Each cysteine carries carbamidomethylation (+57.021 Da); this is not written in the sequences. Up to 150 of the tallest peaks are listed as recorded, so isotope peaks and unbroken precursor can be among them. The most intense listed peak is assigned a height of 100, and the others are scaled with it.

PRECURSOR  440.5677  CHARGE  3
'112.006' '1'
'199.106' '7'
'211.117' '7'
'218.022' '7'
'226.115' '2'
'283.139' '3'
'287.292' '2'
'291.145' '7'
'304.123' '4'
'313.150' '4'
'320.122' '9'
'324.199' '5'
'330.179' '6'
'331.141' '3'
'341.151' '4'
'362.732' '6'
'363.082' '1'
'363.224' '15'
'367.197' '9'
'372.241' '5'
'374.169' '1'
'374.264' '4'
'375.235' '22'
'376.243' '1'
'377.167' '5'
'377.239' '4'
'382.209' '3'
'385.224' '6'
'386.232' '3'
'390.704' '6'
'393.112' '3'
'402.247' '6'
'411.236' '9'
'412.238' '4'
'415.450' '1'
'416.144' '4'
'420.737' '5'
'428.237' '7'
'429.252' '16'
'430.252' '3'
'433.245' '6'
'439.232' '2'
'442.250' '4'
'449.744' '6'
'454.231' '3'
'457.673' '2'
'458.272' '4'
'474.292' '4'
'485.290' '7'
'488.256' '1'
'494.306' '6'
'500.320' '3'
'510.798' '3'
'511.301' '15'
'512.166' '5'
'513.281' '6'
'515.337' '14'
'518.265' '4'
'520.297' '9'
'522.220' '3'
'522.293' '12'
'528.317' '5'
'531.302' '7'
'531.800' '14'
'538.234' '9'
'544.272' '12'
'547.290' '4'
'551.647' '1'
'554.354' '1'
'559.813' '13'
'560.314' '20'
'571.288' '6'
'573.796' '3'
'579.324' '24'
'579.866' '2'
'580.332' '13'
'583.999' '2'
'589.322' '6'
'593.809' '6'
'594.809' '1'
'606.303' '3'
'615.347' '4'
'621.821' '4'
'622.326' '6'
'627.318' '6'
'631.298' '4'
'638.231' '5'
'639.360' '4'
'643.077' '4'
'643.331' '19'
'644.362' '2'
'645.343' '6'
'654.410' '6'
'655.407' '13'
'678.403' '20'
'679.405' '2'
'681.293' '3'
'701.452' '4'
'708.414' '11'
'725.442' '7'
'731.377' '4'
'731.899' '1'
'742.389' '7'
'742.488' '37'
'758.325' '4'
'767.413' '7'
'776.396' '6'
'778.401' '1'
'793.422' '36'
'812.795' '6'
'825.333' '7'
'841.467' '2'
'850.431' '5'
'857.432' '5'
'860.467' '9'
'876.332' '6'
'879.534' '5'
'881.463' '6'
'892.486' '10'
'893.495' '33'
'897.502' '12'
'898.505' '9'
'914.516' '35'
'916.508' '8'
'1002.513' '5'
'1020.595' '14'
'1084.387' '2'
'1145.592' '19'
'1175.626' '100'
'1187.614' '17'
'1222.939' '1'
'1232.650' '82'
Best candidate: SGGGFGDARINIR
Estimated confidence: 99%
Next best: none in contention
Error: +5.4 ppm | Matched intensity: 35% | Backbone bonds with an ion: 9 of 12 | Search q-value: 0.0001 | Protein: TonB-dependent Receptor Plug Domain (SAMN05444388_10978, A0A1M5S0F2) | Location: 159-171 | Taxon: Flavobacterium johnsoniae
Annotation: y3 = 402.247, y4 = 515.337, y7++ = 429.252, y8 = 914.516, y9++ = 531.302, y10++ = 559.813, y11 = 1175.626, y12 = 1232.650, b12 = 1145.592, y3-NH3 = 385.224, y5-NH3 = 654.410, y6-NH3 = 725.442, y6-NH3++ = 363.224, y7-NH3++ = 420.737, y8-NH3 = 897.502, y9-H2O++ = 522.293, y11-H2O++ = 579.324, y8-NH3 M+1 = 898.505

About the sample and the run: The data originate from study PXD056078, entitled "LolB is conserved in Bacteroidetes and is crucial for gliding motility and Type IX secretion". Organism: Flavobacterium johnsoniae. Peptides were generated by digestion with trypsin. MS used: timsTOF Pro.